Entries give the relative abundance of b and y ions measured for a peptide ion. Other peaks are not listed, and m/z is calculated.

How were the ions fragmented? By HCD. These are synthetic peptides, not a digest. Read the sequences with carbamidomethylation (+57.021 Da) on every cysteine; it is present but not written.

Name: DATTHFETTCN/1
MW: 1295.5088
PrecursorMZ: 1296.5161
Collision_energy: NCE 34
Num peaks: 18
187.071 40 b2
288.119 40 b3
293.091 160 y2
389.167 30 b4
394.139 50 y3
495.187 40 y4
526.226 999 b5
624.229 20 y5
673.294 909 b6
771.298 60 y6
802.337 789 b7
903.384 230 b8
908.357 290 y7
1004.432 70 b9
1009.404 60 y8
1110.452 30 y9
1164.463 60 b10
1181.489 40 y10

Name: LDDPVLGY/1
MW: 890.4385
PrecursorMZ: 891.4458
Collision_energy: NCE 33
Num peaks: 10
182.081 130 y1
229.118 70 b2
239.103 70 y2
344.145 709 b3
352.187 180 y3
441.198 749 b4
540.266 999 b5
548.308 280 y5
653.350 380 b6
710.372 100 b7

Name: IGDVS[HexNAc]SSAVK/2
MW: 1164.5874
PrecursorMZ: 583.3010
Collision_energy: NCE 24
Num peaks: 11
147.113 400 y1
171.113 919 b2
246.181 60 y2
286.140 999 b3
385.208 749 b4
404.250 190 y4
491.282 450 y5
781.394 929 y6
880.462 290 y7
995.489 460 y8
1052.511 819 y9

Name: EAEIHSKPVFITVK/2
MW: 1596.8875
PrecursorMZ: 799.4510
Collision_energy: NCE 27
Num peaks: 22
147.113 370 y1
246.181 320 y2
330.130 729 b3
347.229 659 y3
443.214 260 b4
460.313 250 y4
578.348 999 y10^2
580.273 549 b5
634.890 719 y11^2
667.305 390 b6
676.864 460 b12^2
699.411 180 y12^2
726.398 240 b13^2
734.930 250 y13^2
795.400 380 b7
803.503 879 y7
931.598 380 y8
991.521 140 b9
1018.630 999 y9
1155.688 749 y10
1251.673 380 b11
1352.721 160 b12

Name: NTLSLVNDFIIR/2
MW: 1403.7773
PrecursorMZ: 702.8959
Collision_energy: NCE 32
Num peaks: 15
175.119 110 y1
216.098 450 b2
288.203 80 y2
329.182 130 b3
401.287 50 y3
416.214 90 b4
529.298 10 b5
548.355 270 y4
628.366 10 b6
663.382 90 y5
777.425 539 y6
876.494 639 y7
989.578 360 y8
1076.610 999 y9
1189.694 320 y10

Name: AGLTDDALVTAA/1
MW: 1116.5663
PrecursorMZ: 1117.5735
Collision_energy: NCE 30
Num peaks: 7
242.150 110 b3
343.198 220 b4
458.225 280 b5
573.251 470 b6
644.289 999 b7
757.373 819 b8
856.441 270 b9

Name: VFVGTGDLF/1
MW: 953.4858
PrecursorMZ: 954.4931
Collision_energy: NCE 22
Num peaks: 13
247.144 90 b2
279.170 30 y2
346.213 70 b3
403.234 50 b4
451.219 20 y4
504.282 150 b5
552.266 170 y5
561.303 90 b6
609.288 769 y6
676.330 569 b7
708.356 699 y7
789.414 999 b8
855.425 60 y8

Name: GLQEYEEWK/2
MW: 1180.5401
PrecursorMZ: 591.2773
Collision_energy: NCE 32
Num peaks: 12
147.113 359 y1
171.113 539 b2
299.171 236 b3
333.192 999 y2
377.674 135 y5^2
428.214 79 b4
462.235 326 y3
506.225 45 y7^2
591.277 449 y4
754.341 606 y5
883.383 674 y6
1011.442 359 y7

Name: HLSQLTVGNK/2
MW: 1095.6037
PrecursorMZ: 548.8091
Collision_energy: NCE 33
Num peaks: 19
147.113 140 y1
251.150 999 b2
261.156 140 y2
290.166 60 b5^2
318.177 340 y3
338.182 50 b3
340.690 40 b6^2
417.246 190 y4
466.241 90 b4
518.293 170 y5
579.325 130 b5
631.377 100 y6
680.373 130 b6
759.436 50 y7
779.441 80 b7
836.462 80 b8
846.468 959 y8
950.505 40 b9
959.552 350 y9